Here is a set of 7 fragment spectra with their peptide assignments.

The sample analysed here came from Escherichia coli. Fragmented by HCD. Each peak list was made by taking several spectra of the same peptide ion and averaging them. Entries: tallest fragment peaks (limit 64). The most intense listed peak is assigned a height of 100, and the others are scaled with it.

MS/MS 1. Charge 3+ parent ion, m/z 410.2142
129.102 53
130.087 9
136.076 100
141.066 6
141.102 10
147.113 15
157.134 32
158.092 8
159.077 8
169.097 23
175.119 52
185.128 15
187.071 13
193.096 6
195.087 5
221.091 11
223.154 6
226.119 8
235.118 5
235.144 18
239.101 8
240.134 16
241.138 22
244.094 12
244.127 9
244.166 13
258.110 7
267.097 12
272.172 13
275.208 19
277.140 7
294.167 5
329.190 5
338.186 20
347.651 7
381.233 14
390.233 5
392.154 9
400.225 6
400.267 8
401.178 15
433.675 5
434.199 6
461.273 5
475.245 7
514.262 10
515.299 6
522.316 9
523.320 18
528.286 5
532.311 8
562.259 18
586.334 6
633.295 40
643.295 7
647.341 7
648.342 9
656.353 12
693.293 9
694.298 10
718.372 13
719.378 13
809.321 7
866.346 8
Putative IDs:
1) RDELEADKPR | high, 90%
What each peak is:
129.102 53 ?
130.087 9 ?
136.076 100 ?
141.066 6 ?
141.102 10 ?
147.113 15 ?
157.134 32 ?
158.092 8 y1-NH3
159.077 8 ?
169.097 23 ?
175.119 52 y1
185.128 15 ?
187.071 13 ?
193.096 6 ?
195.087 5 ?
221.091 11 ?
223.154 6 ?
226.119 8 ?
235.118 5 ?
235.144 18 ?
239.101 8 ?
240.134 16 ?
241.138 22 ?
244.094 12 ?
244.127 9 ?
244.166 13 ?
258.110 7 ?
267.097 12 ?
272.172 13 y2
275.208 19 ?
277.140 7 ?
294.167 5 ?
329.190 5 ?
338.186 20 ?
347.651 7 ?
381.233 14 ?
390.233 5 ?
392.154 9 ?
400.225 6 ?
400.267 8 y3
401.178 15 b3
433.675 5 ?
434.199 6 ?
461.273 5 ?
475.245 7 ?
514.262 10 b4
515.299 6 y4
522.316 9 ?
523.320 18 ?
528.286 5 ?
532.311 8 ?
562.259 18 ?
586.334 6 y5
633.295 40 ?
643.295 7 ?
647.341 7 ?
648.342 9 ?
656.353 12 ?
693.293 9 ?
694.298 10 ?
718.372 13 ?
719.378 13 ?
809.321 7 ?
866.346 8 ?

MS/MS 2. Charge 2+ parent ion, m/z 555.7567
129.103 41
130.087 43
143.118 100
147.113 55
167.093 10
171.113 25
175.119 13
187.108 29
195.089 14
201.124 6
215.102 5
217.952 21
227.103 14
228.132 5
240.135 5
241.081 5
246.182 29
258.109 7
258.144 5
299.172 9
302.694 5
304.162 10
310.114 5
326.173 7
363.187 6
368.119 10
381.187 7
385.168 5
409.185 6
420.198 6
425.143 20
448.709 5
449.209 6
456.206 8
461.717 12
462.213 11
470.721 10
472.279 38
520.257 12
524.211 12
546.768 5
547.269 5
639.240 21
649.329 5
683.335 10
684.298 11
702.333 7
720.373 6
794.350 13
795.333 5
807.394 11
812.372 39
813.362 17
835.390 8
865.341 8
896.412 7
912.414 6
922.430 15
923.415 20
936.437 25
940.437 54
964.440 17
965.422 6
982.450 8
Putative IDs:
1) DVGHDDPEVK | very high, 99%
What each peak is:
129.103 41 y1-H2O
130.087 43 y1-NH3
143.118 100 ?
147.113 55 y1
167.093 10 ?
171.113 25 ?
175.119 13 ?
187.108 29 a2
195.089 14 ?
201.124 6 ?
215.102 5 b2
217.952 21 ?
227.103 14 ?
228.132 5 ?
240.135 5 ?
241.081 5 ?
246.182 29 y2
258.109 7 ?
258.144 5 ?
299.172 9 ?
302.694 5 ?
304.162 10 ?
310.114 5 GHD internal
326.173 7 PEV internal
363.187 6 ?
368.119 10 HDD internal
381.187 7 a4
385.168 5 ?
409.185 6 b4
420.198 6 y7++
425.143 20 GHDD internal
448.709 5 y8++
449.209 6 y8++ iso1
456.206 8 ?
461.717 12 ?
462.213 11 ?
470.721 10 ?
472.279 38 y4
520.257 12 ?
524.211 12 b5
546.768 5 ?
547.269 5 ?
639.240 21 b6
649.329 5 ?
683.335 10 ?
684.298 11 ?
702.333 7 y6
720.373 6 ?
794.350 13 ?
795.333 5 ?
807.394 11 ?
812.372 39 ?
813.362 17 ?
835.390 8 ?
865.341 8 b8
896.412 7 y8
912.414 6 ?
922.430 15 ?
923.415 20 ?
936.437 25 ?
940.437 54 ?
964.440 17 ?
965.422 6 ?
982.450 8 ?

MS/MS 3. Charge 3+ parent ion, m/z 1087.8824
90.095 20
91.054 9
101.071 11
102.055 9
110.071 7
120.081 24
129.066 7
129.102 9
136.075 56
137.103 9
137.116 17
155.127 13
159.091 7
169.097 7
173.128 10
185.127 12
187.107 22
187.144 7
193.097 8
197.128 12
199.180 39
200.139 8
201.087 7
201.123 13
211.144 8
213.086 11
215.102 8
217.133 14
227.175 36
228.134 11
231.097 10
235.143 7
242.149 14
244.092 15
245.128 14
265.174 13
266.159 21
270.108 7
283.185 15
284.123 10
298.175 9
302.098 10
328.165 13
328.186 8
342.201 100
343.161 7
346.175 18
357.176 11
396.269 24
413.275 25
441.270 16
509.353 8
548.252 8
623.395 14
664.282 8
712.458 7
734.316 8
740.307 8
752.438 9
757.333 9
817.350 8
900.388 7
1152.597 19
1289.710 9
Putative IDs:
1) LLDVPFTMADATTLTEAGYVGEDVENIIQK(+8.01) | high, 90%
What each peak is:
90.095 20 ?
91.054 9 ?
101.071 11 imm Q
102.055 9 imm E
110.071 7 ?
120.081 24 imm F
129.066 7 AG internal
129.102 9 ?
136.075 56 imm Y
137.103 9 ?
137.116 17 y1-H2O
155.127 13 y1
159.091 7 ?
169.097 7 ?
173.128 10 ?
185.127 12 ?
187.107 22 DV-CO internal
187.144 7 ?
193.097 8 ?
197.128 12 VP internal
199.180 39 a2
200.139 8 NI-CO internal
201.087 7 EA internal
201.123 13 ?
211.144 8 ?
213.086 11 TE-H2O internal
215.102 8 DV internal
217.133 14 PF-CO internal
227.175 36 b2
228.134 11 NI internal
231.097 10 TE internal
235.143 7 ?
242.149 14 IQ internal
244.092 15 EN internal
245.128 14 PF internal
265.174 13 y2-H2O
266.159 21 y2-NH3
270.108 7 ?
283.185 15 y2
284.123 10 ?
298.175 9 ?
302.098 10 GED internal
328.165 13 PFT-H2O internal
328.186 8 LDV internal
342.201 100 b3
343.161 7 VEN internal
346.175 18 PFT internal
357.176 11 ENI internal
396.269 24 y3
413.275 25 a4
441.270 16 b4
509.353 8 y4
548.252 8 PFTMA internal
623.395 14 y5
664.282 8 ?
712.458 7 ?
734.316 8 ?
740.307 8 ?
752.438 9 y6
757.333 9 ?
817.350 8 ?
900.388 7 ?
1152.597 19 y10
1289.710 9 ?

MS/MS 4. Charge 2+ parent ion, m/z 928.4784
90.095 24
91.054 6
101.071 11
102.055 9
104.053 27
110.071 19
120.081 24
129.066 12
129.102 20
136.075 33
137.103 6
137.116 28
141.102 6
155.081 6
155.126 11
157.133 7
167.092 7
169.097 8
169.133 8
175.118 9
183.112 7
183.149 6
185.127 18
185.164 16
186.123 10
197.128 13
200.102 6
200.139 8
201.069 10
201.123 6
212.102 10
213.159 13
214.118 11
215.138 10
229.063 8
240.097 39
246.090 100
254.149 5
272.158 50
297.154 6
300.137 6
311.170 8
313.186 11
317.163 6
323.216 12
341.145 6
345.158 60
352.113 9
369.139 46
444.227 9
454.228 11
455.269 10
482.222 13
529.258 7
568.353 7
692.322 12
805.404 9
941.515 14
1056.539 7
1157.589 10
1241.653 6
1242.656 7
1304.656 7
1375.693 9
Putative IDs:
1) MNVVILDTGC(+57.02)ANLNSVK(+8.01) | high, 90%
What each peak is:
90.095 24 ?
91.054 6 ?
101.071 11 ?
102.055 9 ?
104.053 27 imm M
110.071 19 ?
120.081 24 ?
129.066 12 ?
129.102 20 ?
136.075 33 ?
137.103 6 ?
137.116 28 y1-H2O
141.102 6 ?
155.081 6 ?
155.126 11 y1
157.133 7 ?
167.092 7 ?
169.097 8 ?
169.133 8 ?
175.118 9 ?
183.112 7 ?
183.149 6 ?
185.127 18 ?
185.164 16 ?
186.123 10 ?
197.128 13 ?
200.102 6 ?
200.139 8 ?
201.069 10 ?
201.123 6 ?
212.102 10 ?
213.159 13 ?
214.118 11 ?
215.138 10 ?
229.063 8 b2-NH3
240.097 39 ?
246.090 100 b2
254.149 5 ?
272.158 50 ?
297.154 6 ?
300.137 6 ?
311.170 8 ?
313.186 11 NVV internal
317.163 6 a3
323.216 12 y3-H2O
341.145 6 ?
345.158 60 b3
352.113 9 ?
369.139 46 ?
444.227 9 b4
454.228 11 ?
455.269 10 y4
482.222 13 ?
529.258 7 ?
568.353 7 y5
692.322 12 ?
805.404 9 ?
941.515 14 ?
1056.539 7 ?
1157.589 10 ?
1241.653 6 ?
1242.656 7 ?
1304.656 7 ?
1375.693 9 ?

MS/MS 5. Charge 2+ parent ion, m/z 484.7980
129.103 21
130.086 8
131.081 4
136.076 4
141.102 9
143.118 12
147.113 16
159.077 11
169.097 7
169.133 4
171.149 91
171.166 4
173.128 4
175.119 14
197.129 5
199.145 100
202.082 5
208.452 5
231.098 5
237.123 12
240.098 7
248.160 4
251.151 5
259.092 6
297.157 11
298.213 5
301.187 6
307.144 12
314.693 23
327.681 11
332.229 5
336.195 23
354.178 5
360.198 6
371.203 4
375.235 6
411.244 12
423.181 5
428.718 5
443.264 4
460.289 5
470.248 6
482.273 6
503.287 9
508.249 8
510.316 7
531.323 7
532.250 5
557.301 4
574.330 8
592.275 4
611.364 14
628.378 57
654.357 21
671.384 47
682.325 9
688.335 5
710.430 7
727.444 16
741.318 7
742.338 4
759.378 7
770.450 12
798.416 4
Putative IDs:
1) VVVPAQGK(+43.01)K | very high, 99%
What each peak is:
129.103 21 y1-H2O
130.086 8 y1-NH3
131.081 4 ?
136.076 4 ?
141.102 9 PA-CO internal
143.118 12 ?
147.113 16 y1
159.077 11 ?
169.097 7 PA internal
169.133 4 VP-CO internal
171.149 91 a2
171.166 4 ?
173.128 4 ?
175.119 14 ?
197.129 5 VP internal
199.145 100 b2
202.082 5 ?
208.452 5 ?
231.098 5 ?
237.123 12 ?
240.098 7 ?
248.160 4 ?
251.151 5 ?
259.092 6 ?
297.157 11 PAQ internal
298.213 5 b3
301.187 6 y2-NH3
307.144 12 ?
314.693 23 ?
327.681 11 y6-NH3++
332.229 5 ?
336.195 23 y6++
354.178 5 PAQG internal
360.198 6 ?
371.203 4 ?
375.235 6 y3
411.244 12 ?
423.181 5 ?
428.718 5 ?
443.264 4 ?
460.289 5 ?
470.248 6 ?
482.273 6 ?
503.287 9 ?
508.249 8 ?
510.316 7 ?
531.323 7 ?
532.250 5 ?
557.301 4 y5-NH3
574.330 8 y5
592.275 4 ?
611.364 14 ?
628.378 57 ?
654.357 21 y6-NH3
671.384 47 y6
682.325 9 ?
688.335 5 ?
710.430 7 ?
727.444 16 ?
741.318 7 ?
742.338 4 ?
759.378 7 ?
770.450 12 y7
798.416 4 ?

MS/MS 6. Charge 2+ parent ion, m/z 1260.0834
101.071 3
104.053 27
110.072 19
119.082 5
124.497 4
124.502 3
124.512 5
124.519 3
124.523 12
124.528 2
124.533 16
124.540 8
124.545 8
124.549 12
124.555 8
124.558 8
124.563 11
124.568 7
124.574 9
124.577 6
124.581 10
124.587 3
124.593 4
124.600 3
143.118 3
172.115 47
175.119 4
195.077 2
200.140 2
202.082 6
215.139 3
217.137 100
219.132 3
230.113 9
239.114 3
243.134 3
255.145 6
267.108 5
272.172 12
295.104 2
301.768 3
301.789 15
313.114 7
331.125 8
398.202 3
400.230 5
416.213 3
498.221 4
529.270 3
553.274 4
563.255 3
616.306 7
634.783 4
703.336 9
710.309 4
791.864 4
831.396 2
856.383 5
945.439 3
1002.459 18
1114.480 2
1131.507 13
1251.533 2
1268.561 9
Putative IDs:
1) S(+79.97)IIGLMIESNIHEGNQSSEQPR | high, 95%
What each peak is:
101.071 3 imm Q
104.053 27 imm M
110.072 19 imm H
119.082 5 ?
124.497 4 ?
124.502 3 ?
124.512 5 ?
124.519 3 ?
124.523 12 ?
124.528 2 ?
124.533 16 ?
124.540 8 ?
124.545 8 ?
124.549 12 ?
124.555 8 ?
124.558 8 ?
124.563 11 ?
124.568 7 ?
124.574 9 ?
124.577 6 ?
124.581 10 ?
124.587 3 ?
124.593 4 ?
124.600 3 ?
143.118 3 ?
172.115 47 ?
175.119 4 y1
195.077 2 ?
200.140 2 ?
202.082 6 ?
215.139 3 ?
217.137 100 ?
219.132 3 ?
230.113 9 ?
239.114 3 ?
243.134 3 ?
255.145 6 y2-NH3
267.108 5 ?
272.172 12 y2
295.104 2 ?
301.768 3 ?
301.789 15 ?
313.114 7 ESN-H2O internal
331.125 8 ESN internal
398.202 3 ?
400.230 5 y3
416.213 3 ?
498.221 4 ?
529.270 3 y4
553.274 4 ?
563.255 3 ?
616.306 7 y5
634.783 4 y11++
703.336 9 y6
710.309 4 ?
791.864 4 y14++
831.396 2 y7
856.383 5 y15++
945.439 3 y8
1002.459 18 y9
1114.480 2 y10-NH3
1131.507 13 y10
1251.533 2 ?
1268.561 9 y11

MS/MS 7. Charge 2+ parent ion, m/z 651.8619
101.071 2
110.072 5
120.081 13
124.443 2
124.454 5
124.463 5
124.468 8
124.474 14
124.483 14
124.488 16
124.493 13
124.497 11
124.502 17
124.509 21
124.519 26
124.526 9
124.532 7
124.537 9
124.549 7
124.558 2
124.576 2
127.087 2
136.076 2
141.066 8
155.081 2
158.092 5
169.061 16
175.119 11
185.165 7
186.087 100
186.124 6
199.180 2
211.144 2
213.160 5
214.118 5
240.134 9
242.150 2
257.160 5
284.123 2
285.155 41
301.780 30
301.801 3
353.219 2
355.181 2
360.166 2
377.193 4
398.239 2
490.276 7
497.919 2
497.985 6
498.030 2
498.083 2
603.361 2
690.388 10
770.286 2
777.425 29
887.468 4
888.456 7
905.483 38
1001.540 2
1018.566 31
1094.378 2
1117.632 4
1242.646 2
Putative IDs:
1) ANVLQSSILWR(+15.99) | very high, 99%
What each peak is:
101.071 2 imm Q
110.072 5 ?
120.081 13 ?
124.443 2 ?
124.454 5 ?
124.463 5 ?
124.468 8 ?
124.474 14 ?
124.483 14 ?
124.488 16 ?
124.493 13 ?
124.497 11 ?
124.502 17 ?
124.509 21 ?
124.519 26 ?
124.526 9 ?
124.532 7 ?
124.537 9 ?
124.549 7 ?
124.558 2 ?
124.576 2 ?
127.087 2 ?
136.076 2 ?
141.066 8 ?
155.081 2 ?
158.092 5 a2
169.061 16 b2-NH3
175.119 11 ?
185.165 7 VL-CO internal
186.087 100 b2
186.124 6 NV-CO internal
199.180 2 ?
211.144 2 ?
213.160 5 VL internal
214.118 5 NV internal
240.134 9 ?
242.150 2 LQ internal
257.160 5 a3
284.123 2 ?
285.155 41 b3
301.780 30 ?
301.801 3 ?
353.219 2 ?
355.181 2 ?
360.166 2 y2-NH3
377.193 4 y2
398.239 2 b4
490.276 7 y3
497.919 2 ?
497.985 6 ?
498.030 2 ?
498.083 2 ?
603.361 2 y4
690.388 10 y5
770.286 2 ?
777.425 29 y6
887.468 4 y7-H2O
888.456 7 y7-NH3
905.483 38 y7
1001.540 2 y8-NH3
1018.566 31 y8
1094.378 2 ?
1117.632 4 y9
1242.646 2 ?